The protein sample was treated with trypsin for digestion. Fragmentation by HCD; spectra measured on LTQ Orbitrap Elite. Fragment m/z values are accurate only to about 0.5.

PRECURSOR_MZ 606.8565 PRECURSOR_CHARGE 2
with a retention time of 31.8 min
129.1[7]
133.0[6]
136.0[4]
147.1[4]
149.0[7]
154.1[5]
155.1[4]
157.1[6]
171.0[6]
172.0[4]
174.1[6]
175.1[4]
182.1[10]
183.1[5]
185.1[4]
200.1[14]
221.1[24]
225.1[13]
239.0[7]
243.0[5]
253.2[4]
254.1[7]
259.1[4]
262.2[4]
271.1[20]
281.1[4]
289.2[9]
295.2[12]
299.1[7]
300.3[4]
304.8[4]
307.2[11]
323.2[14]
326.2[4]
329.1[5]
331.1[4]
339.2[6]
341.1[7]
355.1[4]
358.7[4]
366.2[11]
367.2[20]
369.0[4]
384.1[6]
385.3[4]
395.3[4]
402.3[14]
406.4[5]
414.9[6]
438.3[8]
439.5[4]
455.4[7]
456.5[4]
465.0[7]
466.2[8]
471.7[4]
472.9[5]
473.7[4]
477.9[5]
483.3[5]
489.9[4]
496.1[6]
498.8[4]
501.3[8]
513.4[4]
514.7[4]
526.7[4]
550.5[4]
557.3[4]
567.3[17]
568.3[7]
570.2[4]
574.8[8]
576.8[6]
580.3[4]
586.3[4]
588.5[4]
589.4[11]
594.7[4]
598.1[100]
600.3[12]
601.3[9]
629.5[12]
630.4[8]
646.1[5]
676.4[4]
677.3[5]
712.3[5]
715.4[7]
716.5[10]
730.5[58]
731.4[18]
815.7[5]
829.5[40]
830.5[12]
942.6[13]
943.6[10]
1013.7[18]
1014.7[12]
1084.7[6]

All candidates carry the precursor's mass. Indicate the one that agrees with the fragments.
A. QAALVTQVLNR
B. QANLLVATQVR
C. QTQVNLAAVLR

A fits best.

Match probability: 99%
Explained peaks: {"598.1": "prec-H2O²⁺", "730.5": "y6", "829.5": "y7", "271.1": "b3", "367.2": "b4-NH3", "1013.7": "y9", "731.4": "y6 13C", "567.3": "b6-NH3", "402.3": "y3", "200.1": "b2", "942.6": "y8", "1014.7": "y9 13C", "830.5": "y7 13C", "629.5": "y5", "366.2": "b4-H2O", "182.1": "b2-H2O", "943.6": "y8 13C", "289.2": "y2", "466.2": "b5-NH3", "501.3": "y4", "254.1": "b3-NH3", "568.3": "b6-NH3 13C", "1084.7": "y10", "157.1": "y1-H2O", "253.2": "b3-H2O", "175.1": "y1"}